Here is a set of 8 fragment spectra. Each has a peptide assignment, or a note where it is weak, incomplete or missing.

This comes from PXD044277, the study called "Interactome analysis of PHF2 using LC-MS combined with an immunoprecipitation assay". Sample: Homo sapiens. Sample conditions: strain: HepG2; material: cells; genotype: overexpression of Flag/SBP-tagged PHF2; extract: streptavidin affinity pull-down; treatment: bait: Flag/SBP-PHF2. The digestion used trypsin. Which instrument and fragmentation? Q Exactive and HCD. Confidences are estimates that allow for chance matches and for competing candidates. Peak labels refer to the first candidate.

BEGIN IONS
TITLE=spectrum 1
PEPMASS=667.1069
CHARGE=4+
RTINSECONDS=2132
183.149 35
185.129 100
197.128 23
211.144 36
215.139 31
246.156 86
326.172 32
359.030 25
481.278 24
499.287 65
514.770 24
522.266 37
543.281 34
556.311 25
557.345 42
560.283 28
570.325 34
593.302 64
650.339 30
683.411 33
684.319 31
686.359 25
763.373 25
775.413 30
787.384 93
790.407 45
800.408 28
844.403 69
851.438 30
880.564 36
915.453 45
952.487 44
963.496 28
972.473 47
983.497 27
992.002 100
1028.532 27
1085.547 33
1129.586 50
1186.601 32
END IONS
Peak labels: -
ID: no reliable match

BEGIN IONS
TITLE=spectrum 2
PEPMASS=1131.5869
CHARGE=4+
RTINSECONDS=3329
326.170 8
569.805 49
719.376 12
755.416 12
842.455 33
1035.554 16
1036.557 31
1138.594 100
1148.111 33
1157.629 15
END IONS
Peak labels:
m/z 1138.594: y(10)+
m/z 569.805: y(10)++
m/z 842.455: y(7)+
m/z 1148.111: y(21)++
m/z 1035.554: y(19)++
m/z 755.416: y(6)+
m/z 326.170: int(PLD)
ID: VVSWYLENYLANLFAGAWEPQPEGPLPLDIPQASPQQVQR isolated at M+2 [55%]

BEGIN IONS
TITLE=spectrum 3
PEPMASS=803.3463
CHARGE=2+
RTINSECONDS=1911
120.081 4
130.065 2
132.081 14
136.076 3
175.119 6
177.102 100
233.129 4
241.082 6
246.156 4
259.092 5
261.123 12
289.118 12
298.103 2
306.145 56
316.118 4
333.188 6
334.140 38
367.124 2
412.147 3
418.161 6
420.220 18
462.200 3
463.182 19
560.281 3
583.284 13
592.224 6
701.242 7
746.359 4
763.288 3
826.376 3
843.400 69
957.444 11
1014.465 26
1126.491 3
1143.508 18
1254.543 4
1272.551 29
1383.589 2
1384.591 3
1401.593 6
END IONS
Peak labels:
m/z 177.102: a(1)+
m/z 843.400: y(7)+
m/z 306.145: a(2)+
m/z 334.140: b(2)+
m/z 1272.551: y(11)+
m/z 1014.465: y(9)+
m/z 463.182: b(3)+
m/z 420.220: y(4)+
m/z 1143.508: y(10)+
m/z 583.284: y(5)+
m/z 261.123: int(PY)
m/z 957.444: y(8)+
m/z 592.224: b(4)+
m/z 175.119: y(1)+
m/z 333.188: y(3)+
m/z 1401.593: y(12)+
m/z 241.082: int(EE-H2O)
m/z 259.092: int(EE)
m/z 120.081: F immonium
m/z 1254.543: y(11)-H2O+
m/z 246.156: y(2)+
m/z 233.129: int(PY-CO)
m/z 763.288: b(6)+
m/z 136.076: Y immonium
m/z 1384.591: y(12)-H2O+ M+1
m/z 1126.491: y(10)-NH3+
m/z 826.376: y(7)-NH3+
m/z 1383.589: y(12)-H2O+
ID: (cam)-FEEEGNPYYSSAR [85%]
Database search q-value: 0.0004
Organism: Homo sapiens

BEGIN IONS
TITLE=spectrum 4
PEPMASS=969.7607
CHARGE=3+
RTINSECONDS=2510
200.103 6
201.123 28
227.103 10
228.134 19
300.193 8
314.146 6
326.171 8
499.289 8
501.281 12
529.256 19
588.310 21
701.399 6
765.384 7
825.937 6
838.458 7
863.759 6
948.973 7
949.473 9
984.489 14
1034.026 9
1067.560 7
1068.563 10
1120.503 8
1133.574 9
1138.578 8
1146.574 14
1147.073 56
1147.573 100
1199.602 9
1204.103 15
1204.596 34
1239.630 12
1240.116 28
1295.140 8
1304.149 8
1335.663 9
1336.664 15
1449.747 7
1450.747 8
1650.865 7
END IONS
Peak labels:
m/z 529.256: y(4)+
m/z 765.384: y(6)+
ID: MMYGVSPWGDSPIDFE(cam)DSAHVPC(cam)PR [10%]; (cam)-MMYGVSPWGDSPIDFEDSAHVPC(cam)PR [10%]; MMYGVSPWGDSPIDFED(cam)SAHVPC(cam)PR [5%]
Same sequence; the site is what is uncertain.

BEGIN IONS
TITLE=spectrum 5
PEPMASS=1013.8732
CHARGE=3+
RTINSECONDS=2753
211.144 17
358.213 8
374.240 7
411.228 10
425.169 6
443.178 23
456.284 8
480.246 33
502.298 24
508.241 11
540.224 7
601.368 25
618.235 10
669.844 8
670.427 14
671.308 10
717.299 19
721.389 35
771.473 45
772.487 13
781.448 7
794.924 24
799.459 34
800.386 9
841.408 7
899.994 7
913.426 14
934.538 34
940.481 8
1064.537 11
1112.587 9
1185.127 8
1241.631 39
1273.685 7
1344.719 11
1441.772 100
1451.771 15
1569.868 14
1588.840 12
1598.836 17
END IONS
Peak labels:
m/z 1441.772: y(14)+
m/z 771.473: y(8)+
m/z 1241.631: b(11)+
m/z 721.389: y(14)++
m/z 934.538: y(9)+
m/z 799.459: b(7)+
m/z 601.368: y(6)+
m/z 794.924: y(15)++
m/z 502.298: y(5)+
m/z 443.178: int(EPSE)
m/z 211.144: int(PL)
m/z 1598.836: b(14)+
m/z 1451.771: b(13)+
m/z 1588.840: y(15)+
m/z 508.241: int(PAD(-h2o)EL)
m/z 1344.719: y(13)+
m/z 671.308: int(PAD(-h2o)ELY)
m/z 1112.587: b(10)+
m/z 358.213: int(PLF)
m/z 456.284: b(4)+
m/z 669.844: b(12)++
m/z 374.240: y(3)+
m/z 781.448: b(7)-H2O+
m/z 1273.685: y(12)+
m/z 899.994: y(17)++
ID: KLDVTIEPSEEPLFPAD(-h2o)ELYGIVGANLK [80%]; KLDVTIEPSEEPLFPADE(-h2o)LYGIVGANLK [10%]
Same sequence; the site is what is uncertain.
Organism: Homo sapiens

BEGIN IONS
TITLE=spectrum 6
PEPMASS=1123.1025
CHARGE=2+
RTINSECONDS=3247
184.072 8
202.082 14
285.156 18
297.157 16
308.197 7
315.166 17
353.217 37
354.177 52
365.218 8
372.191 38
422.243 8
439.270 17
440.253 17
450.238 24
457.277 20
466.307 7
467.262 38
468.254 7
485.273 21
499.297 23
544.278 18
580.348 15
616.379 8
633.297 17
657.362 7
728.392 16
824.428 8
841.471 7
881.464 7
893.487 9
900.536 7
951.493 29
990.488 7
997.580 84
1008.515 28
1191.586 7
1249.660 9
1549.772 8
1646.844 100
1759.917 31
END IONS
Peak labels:
m/z 1646.844: y(13)+
m/z 354.177: b(4)-H2O+
m/z 372.191: b(4)+
m/z 467.262: b(5)-H2O+
m/z 1759.917: y(14)+
m/z 485.273: b(5)+
m/z 457.277: a(5)+
m/z 544.278: y(4)+
m/z 285.156: b(3)+
m/z 315.166: int(INS)
m/z 297.157: int(INS-H2O)
m/z 728.392: y(6)+
m/z 580.348: b(6)-H2O+
m/z 202.082: int(NS)
m/z 1249.660: y(10)+
m/z 1549.772: y(12)+
m/z 184.072: int(NS-H2O)
m/z 468.254: b(5)-NH3+
m/z 657.362: y(5)+
m/z 841.471: y(7)+
ID: GINSILPNWNFFLALSYFK isolated at M+1 [99%]
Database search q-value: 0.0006
Organism: Homo sapiens

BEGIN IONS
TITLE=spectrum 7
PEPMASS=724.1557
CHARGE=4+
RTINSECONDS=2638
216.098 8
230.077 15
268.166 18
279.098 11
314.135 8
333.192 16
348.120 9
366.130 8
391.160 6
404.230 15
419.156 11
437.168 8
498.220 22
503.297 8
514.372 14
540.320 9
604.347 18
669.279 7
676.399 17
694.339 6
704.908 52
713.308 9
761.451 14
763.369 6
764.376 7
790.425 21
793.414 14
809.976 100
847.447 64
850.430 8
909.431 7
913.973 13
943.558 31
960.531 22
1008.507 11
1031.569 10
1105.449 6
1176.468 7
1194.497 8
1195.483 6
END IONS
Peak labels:
m/z 809.976: y(15)++
m/z 704.908: y(13)++
m/z 943.558: y(18)++
m/z 498.220: int(PSPTD)
m/z 268.166: int(VPA)
m/z 676.399: y(12)++
m/z 514.372: y(4)+
m/z 761.451: y(14)++
m/z 1008.507: b(10)+
m/z 540.320: y(15)+++
m/z 713.308: b(7)+
m/z 216.098: b(2)+
m/z 314.135: int(PTD)
m/z 909.431: b(9)+
ID: (cam)-ASPSPTDPVVPAVPIGPPPAGFRDILLR [30%]

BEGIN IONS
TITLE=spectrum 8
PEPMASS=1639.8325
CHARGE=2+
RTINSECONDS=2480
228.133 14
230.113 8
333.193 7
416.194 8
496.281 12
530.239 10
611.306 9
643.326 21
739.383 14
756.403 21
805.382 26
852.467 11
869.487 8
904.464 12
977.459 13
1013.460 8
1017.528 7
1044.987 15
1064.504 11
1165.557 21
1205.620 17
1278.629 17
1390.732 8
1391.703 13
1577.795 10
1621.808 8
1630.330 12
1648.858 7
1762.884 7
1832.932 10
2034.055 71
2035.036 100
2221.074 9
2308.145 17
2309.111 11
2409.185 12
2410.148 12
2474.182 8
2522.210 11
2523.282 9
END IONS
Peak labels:
m/z 805.382: y(7)+
m/z 643.326: b(5)+
m/z 756.403: b(6)+
m/z 1205.620: y(11)+
m/z 739.383: b(6)-NH3+
m/z 228.133: b(2)+
m/z 1391.703: y(12)+
m/z 904.464: y(8)+
m/z 496.281: y(4)+
m/z 2410.148: y(22)+
m/z 852.467: b(7)-NH3+
m/z 2309.111: y(21)+
m/z 530.239: int(NTQW)
m/z 1577.795: y(13)+
m/z 611.306: y(5)+
m/z 2523.282: y(23)+
m/z 416.194: int(TQW)
m/z 869.487: b(7)+
m/z 1762.884: y(15)+
m/z 1648.858: y(14)+
m/z 1017.528: y(9)+
ID: INTQWLLTSGTTEANAWK(cm)STLVGHDTFTK [75%]